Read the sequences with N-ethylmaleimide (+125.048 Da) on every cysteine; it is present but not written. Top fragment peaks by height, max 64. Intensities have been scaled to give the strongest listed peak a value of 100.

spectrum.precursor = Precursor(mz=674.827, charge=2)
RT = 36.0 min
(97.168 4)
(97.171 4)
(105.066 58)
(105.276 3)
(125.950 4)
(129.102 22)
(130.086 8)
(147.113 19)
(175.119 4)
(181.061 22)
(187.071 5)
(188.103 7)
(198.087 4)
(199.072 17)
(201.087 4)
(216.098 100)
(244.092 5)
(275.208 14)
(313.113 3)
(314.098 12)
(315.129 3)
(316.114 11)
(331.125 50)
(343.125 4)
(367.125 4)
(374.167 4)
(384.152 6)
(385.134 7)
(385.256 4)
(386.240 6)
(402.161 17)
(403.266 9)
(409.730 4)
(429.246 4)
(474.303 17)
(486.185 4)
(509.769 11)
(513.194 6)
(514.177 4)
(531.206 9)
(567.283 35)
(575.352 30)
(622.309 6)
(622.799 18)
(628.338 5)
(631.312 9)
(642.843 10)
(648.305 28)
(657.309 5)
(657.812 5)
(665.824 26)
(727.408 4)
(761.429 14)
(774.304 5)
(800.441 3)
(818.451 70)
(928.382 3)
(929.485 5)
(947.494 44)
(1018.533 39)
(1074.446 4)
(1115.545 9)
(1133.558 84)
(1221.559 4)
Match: SQDAEGWTAQKK
Confidence: almost certain
Modified residues: none
Matched intensity: 82%
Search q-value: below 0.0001
Order taken from the database: none
Matched peaks: 129.102 y1-H2O+, 130.086 y1-NH3+, 147.113 y1+, 187.071 internal DA, 188.103 a2+, 198.087 b2-H2O+, 199.072 b2-NH3+, 201.087 internal AE, 216.098 b2+, 244.092 internal QD, 275.208 y2+, 313.113 b3-H2O+, 314.098 b3-NH3+, 315.129 internal QDA, 316.114 internal DAE, 331.125 b3+, 374.167 a4+, 384.152 b4-H2O+, 385.134 b4-NH3+, 385.256 y3-H2O+, 386.240 y3-NH3+, 402.161 b4+, 403.266 y3+, 409.730 y7++, 429.246 internal TAQK, 474.303 y4+, 509.769 y9++, 513.194 b5-H2O+, 514.177 b5-NH3+, 531.206 b5+, 567.283 y10++, 575.352 y5+, 622.309 y11-H2O++, 622.799 y11-NH3++, 631.312 y11++, 665.824 prec-H2O++, 761.429 y6+, 774.304 b7+, 800.441 y7-H2O+, 818.451 y7+, 928.382 b9-H2O+, 929.485 y8-H2O+, 947.494 y8+, 1018.533 y9+, 1074.446 b10+, 1115.545 y10-H2O+, 1133.558 y10+

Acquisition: Species sampled: Drosophila melanogaster. Digest: trypsin. Mass spectrometer Q Exactive Plus, fragmentation HCD.